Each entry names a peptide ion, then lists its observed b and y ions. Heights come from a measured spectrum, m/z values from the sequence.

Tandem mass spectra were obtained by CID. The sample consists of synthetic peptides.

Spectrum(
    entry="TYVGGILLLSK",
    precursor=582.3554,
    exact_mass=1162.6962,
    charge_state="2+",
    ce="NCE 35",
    peakList=[(234.145,0.043,"y2"),(265.118,0.434,"b2"),(287.202,0.001,"y5++"),(347.229,0.059,"y3"),(364.187,0.145,"b3"),(372.255,0.001,"y7++"),(400.766,0.001,"y8++"),(421.208,0.038,"b4"),(450.300,0.075,"y9++"),(460.313,0.115,"y4"),(478.230,0.011,"b5"),(531.832,0.021,"y10++"),(573.397,0.202,"y5"),(591.314,0.023,"b6"),(686.481,0.058,"y6"),(704.398,0.050,"b7"),(743.503,0.124,"y7"),(800.524,0.637,"y8"),(817.482,0.041,"b8"),(899.592,1.000,"y9"),(930.566,0.051,"b9"),(1017.598,0.019,"b10"),(1062.656,0.004,"y10")]
)

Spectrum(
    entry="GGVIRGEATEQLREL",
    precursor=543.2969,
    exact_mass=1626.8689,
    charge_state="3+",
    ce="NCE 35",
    peakList=[(209.126,0.001,"y3++"),(214.119,0.027,"b3"),(242.156,0.007,"b5++"),(261.145,0.039,"y2"),(265.668,0.004,"y4++"),(327.203,0.014,"b4"),(329.698,0.077,"y5++"),(335.188,0.017,"b7++"),(370.706,0.059,"b8++"),(394.219,0.085,"y6++"),(417.246,0.390,"y3"),(421.230,0.136,"b9++"),(444.743,0.159,"y7++"),(480.261,0.045,"y8++"),(483.304,0.056,"b5"),(485.751,0.491,"b10++"),(530.330,0.390,"y4"),(549.781,0.045,"b11++"),(573.293,0.030,"y10++"),(606.323,0.238,"b12++"),(651.344,0.076,"y11++"),(658.388,0.549,"y5"),(669.368,0.098,"b7"),(684.373,0.598,"b13++"),(707.886,0.207,"y12++"),(740.405,0.240,"b8"),(748.894,1.000,"b14++"),(757.420,0.031,"y13++"),(787.431,0.134,"y6"),(841.453,0.126,"b9"),(888.479,0.064,"y7"),(959.516,0.013,"y8"),(970.495,0.063,"b10"),(1088.558,0.001,"y9"),(1098.554,0.013,"b11"),(1145.580,0.002,"y10")]
)

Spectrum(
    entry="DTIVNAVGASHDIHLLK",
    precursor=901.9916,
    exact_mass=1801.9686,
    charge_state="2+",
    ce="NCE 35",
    peakList=[(260.197,0.010,"y2"),(330.166,0.035,"b3"),(373.281,0.042,"y3"),(429.234,0.033,"b4"),(510.340,0.103,"y4"),(517.293,0.001,"y9++"),(533.270,0.004,"b11++"),(543.277,0.017,"b5"),(545.804,0.020,"y10++"),(595.338,0.025,"y11++"),(614.314,0.164,"b6"),(623.424,0.155,"y5"),(630.857,0.024,"y12++"),(647.325,0.009,"b13++"),(687.878,0.128,"y13++"),(713.383,0.068,"b7"),(715.855,0.312,"b14++"),(737.412,0.146,"y14++"),(738.451,0.100,"y6"),(770.404,0.040,"b8"),(772.397,0.434,"b15++"),(793.954,0.060,"y15++"),(828.939,0.417,"b16++"),(841.441,0.049,"b9"),(844.478,0.168,"y16++"),(875.510,0.193,"y7"),(928.473,0.017,"b10"),(962.542,0.269,"y8"),(1033.579,0.149,"y9"),(1065.532,0.035,"b11"),(1090.600,1.000,"y10"),(1180.559,0.209,"b12"),(1189.669,0.395,"y11"),(1260.706,0.162,"y12"),(1293.643,0.196,"b13"),(1374.749,0.233,"y13"),(1430.702,0.100,"b14"),(1473.817,0.055,"y14"),(1543.786,0.079,"b15"),(1586.901,0.012,"y15"),(1656.870,0.046,"b16")]
)

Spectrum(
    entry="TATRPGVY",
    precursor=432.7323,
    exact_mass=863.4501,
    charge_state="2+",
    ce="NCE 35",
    peakList=[(173.092,0.287,"b2"),(182.081,0.259,"y1"),(274.140,0.038,"b3"),(281.150,0.037,"y2"),(338.171,0.019,"y3"),(342.195,0.163,"b7++"),(346.690,0.009,"y6++"),(382.208,0.009,"y7++"),(435.224,0.001,"y4"),(527.294,0.003,"b5"),(584.315,0.014,"b6"),(591.325,0.079,"y5"),(683.383,0.408,"b7"),(692.373,1.000,"y6"),(763.410,0.028,"y7")]
)

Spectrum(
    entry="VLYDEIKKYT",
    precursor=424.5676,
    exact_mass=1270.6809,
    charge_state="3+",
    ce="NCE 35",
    peakList=[(120.066,0.001,"y1"),(206.116,0.001,"y3++"),(213.160,0.098,"b2"),(270.163,0.001,"y4++"),(283.129,0.004,"y2"),(326.705,0.062,"y5++"),(376.223,0.005,"b3"),(391.226,0.030,"y6++"),(411.224,0.005,"y3"),(448.740,0.011,"y7++"),(491.250,0.006,"b4"),(495.287,0.001,"b8++"),(530.271,1.000,"y8++"),(539.319,0.003,"y4"),(576.819,0.009,"b9++"),(586.814,0.226,"y9++"),(620.293,0.009,"b5"),(652.403,0.002,"y5"),(733.377,0.002,"b6"),(781.445,0.002,"y6"),(861.472,0.001,"b7"),(896.472,0.001,"y7")]
)

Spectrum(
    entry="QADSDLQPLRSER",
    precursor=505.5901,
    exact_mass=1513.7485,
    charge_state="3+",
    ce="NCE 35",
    peakList=[(175.119,0.008,"y1"),(196.100,0.001,"y3++"),(200.103,0.003,"b2"),(274.151,0.010,"y4++"),(304.162,0.001,"y2"),(315.130,0.002,"b3"),(330.693,0.002,"y5++"),(379.219,0.163,"y6++"),(391.194,0.004,"y3"),(402.162,0.002,"b4"),(443.249,0.085,"y7++"),(499.791,1.000,"y8++"),(517.189,0.002,"b5"),(547.295,0.001,"y4"),(557.304,0.079,"y9++"),(562.788,0.001,"b10++"),(600.820,0.051,"y10++"),(630.273,0.001,"b6"),(658.334,0.075,"y11++"),(670.826,0.003,"b12++"),(693.852,0.009,"y12++"),(757.432,0.001,"y6"),(758.332,0.002,"b7"),(855.384,0.001,"b8"),(968.468,0.001,"b9")]
)

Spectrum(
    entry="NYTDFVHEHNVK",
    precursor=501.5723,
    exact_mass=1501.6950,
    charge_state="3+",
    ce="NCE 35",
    peakList=[(147.113,0.001,"y1"),(246.181,0.001,"y2"),(249.145,0.001,"y4++"),(278.114,0.101,"b2"),(360.224,0.003,"y3"),(379.161,0.008,"b3"),(382.196,0.014,"y6++"),(431.730,0.007,"y7++"),(439.196,0.001,"b7++"),(494.188,0.004,"b4"),(497.283,0.001,"y4"),(505.264,0.009,"y8++"),(562.778,0.106,"y9++"),(572.246,0.001,"b9++"),(613.302,1.000,"y10++"),(626.326,0.004,"y5"),(629.268,0.001,"b10++"),(641.257,0.001,"b5"),(678.802,0.004,"b11++"),(694.833,0.039,"y11++"),(740.325,0.001,"b6"),(763.385,0.003,"y6"),(862.453,0.001,"y7"),(877.384,0.001,"b7")]
)

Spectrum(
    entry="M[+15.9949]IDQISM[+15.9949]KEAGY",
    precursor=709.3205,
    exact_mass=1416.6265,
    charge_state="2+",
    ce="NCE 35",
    peakList=[(239.103,0.073,"y2"),(261.127,0.035,"b2"),(310.140,0.074,"y3"),(376.154,0.051,"b3"),(401.176,0.003,"y7++"),(439.182,0.010,"y4"),(490.233,0.068,"b8++"),(504.212,0.112,"b4"),(521.747,0.008,"y9++"),(554.754,0.547,"b9++"),(567.277,0.110,"y5"),(579.261,0.005,"y10++"),(590.273,1.000,"b10++"),(617.296,0.347,"b5"),(618.784,0.900,"b11++"),(635.803,0.006,"y11++"),(714.313,0.004,"y6"),(801.345,0.329,"y7"),(851.364,0.101,"b7"),(914.429,0.064,"y8"),(979.459,0.034,"b8"),(1042.487,0.036,"y9"),(1108.501,0.219,"b9"),(1157.514,0.077,"y10"),(1179.538,0.174,"b10"),(1236.560,0.048,"b11"),(1270.598,0.003,"y11")]
)